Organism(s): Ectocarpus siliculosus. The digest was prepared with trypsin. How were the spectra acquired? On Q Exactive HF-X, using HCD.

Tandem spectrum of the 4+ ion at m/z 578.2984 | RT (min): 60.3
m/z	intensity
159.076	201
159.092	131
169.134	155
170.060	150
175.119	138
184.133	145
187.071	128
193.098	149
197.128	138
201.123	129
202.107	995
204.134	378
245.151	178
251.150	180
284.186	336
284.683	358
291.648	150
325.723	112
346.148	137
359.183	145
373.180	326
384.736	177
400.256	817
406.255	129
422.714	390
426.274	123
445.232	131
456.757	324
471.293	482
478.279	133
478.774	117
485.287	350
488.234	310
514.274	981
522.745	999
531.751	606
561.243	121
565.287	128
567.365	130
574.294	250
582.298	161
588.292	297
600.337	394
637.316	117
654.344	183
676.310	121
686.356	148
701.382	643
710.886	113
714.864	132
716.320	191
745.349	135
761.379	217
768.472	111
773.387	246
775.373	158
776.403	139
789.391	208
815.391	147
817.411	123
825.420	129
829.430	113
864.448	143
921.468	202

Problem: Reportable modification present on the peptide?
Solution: The answer is no.

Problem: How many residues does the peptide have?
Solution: The peptide has 21 residues.

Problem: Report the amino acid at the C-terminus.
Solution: The residue is lysine (K).

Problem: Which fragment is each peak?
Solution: 159.08 (internal-TG), 169.13 (internal-PV-CO), 197.13 (internal-PV), 201.12 (internal-SL), 204.13 (y2), 251.15 (b2), 291.65 (b5^2), 373.18 (b6^2), 400.26 (y4), 422.71 (b7^2), 445.23 (b4), 471.29 (y5), 488.23 (b8^2), 522.75 (b9-H2O^2), 531.75 (b9^2), 588.29 (b10^2), 600.34 (y6), 686.36 (b12-H2O^2), 701.38 (y7), 714.86 (b13-H2O^2), 745.35 (b6), 864.45 (y8), 921.47 (y9)

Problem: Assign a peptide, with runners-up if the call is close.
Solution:
* HLGHHYVMSLLTGYTEAPVGK (99%)

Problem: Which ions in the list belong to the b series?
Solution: b2, b4, b5, b6, b7, b8, b9 and b10.

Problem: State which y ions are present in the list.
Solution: y2, y4, y5, y6, y7, y8 and y9.

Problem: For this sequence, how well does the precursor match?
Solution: Compared with the calculated m/z (578.2979), the error amounts to +0.8 ppm.